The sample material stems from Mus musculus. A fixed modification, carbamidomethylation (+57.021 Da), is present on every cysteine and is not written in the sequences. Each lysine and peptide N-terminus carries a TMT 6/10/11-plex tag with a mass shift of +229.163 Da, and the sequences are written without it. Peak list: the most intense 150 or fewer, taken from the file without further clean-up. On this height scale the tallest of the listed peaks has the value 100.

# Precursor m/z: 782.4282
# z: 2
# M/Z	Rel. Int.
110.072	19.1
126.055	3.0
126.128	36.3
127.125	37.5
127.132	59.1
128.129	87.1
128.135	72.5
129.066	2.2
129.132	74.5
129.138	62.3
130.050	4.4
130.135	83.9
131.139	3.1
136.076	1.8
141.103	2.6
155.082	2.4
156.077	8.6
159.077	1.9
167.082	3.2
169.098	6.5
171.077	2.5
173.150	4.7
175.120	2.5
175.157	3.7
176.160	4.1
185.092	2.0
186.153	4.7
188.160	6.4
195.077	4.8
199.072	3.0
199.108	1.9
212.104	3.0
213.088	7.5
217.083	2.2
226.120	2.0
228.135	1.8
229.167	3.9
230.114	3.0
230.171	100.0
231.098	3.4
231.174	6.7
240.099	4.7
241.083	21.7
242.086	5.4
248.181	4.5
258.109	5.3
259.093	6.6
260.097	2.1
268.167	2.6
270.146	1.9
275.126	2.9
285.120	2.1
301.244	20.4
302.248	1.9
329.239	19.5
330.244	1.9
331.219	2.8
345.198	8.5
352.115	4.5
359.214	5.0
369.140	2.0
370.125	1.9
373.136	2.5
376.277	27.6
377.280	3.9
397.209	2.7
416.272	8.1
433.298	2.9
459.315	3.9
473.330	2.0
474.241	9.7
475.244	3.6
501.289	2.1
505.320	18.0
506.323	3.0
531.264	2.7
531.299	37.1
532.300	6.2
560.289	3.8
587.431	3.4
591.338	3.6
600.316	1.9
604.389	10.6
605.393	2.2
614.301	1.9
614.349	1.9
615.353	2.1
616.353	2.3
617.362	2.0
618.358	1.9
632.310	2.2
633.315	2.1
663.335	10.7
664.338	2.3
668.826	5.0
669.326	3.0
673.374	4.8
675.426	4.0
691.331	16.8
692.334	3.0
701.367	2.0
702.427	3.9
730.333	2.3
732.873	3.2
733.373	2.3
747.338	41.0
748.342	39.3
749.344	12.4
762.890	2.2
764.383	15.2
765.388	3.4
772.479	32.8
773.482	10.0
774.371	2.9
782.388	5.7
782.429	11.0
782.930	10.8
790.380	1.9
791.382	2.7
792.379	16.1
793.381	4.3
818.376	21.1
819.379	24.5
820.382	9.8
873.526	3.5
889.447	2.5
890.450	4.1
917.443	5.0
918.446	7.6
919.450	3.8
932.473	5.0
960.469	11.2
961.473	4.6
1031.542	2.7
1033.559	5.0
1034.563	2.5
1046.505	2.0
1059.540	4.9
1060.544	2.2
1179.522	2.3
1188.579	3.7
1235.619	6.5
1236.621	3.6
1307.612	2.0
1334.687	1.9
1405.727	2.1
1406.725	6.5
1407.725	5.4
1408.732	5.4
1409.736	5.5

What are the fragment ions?
y(1) = 376.277, y(2) = 505.320, y(3) = 604.389, y(4) = 675.426, y(5) = 772.479, y(6) = 873.526, y(7) = 1033.559, y(9) = 1235.619, b(1) = 329.239, b(2) = 416.272, b(3) = 531.299, b(4) = 691.331, b(5) = 792.379, b(7) = 960.469, b(8) = 1059.540, b(9) = 1188.579, b(5)-H2O = 774.371, a(1) = 301.244, a(4) = 663.335, a(5) = 764.383, a(7) = 932.473, a(8) = 1031.542, precursor^2 = 782.429, int(PAV) = 268.167, int(TPA) = 270.146, int(PAVE) = 397.209, intact tag = 230.171, tag reporter = 126.128, tag reporter = 127.125, tag reporter = 127.132, tag reporter = 128.129, tag reporter = 128.135, tag reporter = 129.132, tag reporter = 129.138, tag reporter = 130.135, tag reporter = 131.139, intact tag 13C = 231.174, a(1) 13C = 302.248, b(1) 13C = 330.244, y(1) 13C = 377.280, y(2) 13C = 506.323, b(3) 13C = 532.300, y(3) 13C = 605.393, a(4) 13C = 664.338, b(4) 13C = 692.334, a(5) 13C = 765.388, y(5) 13C = 773.482, precursor^2 13C = 782.930, b(5) 13C = 793.381, b(7) 13C = 961.473, y(7) 13C = 1034.563, b(8) 13C = 1060.544, y(9) 13C = 1236.621

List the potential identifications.
VSDCTPAVEK
Est. probability: 99%
Could also be: none in contention

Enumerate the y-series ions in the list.
y1, y2, y3, y4, y5, y6, y7 and y9.

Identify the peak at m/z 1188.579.
The peak at m/z 1188.579 comes from b(9), that is, the first 9 residues (VSDCTPAVE), charge 1+.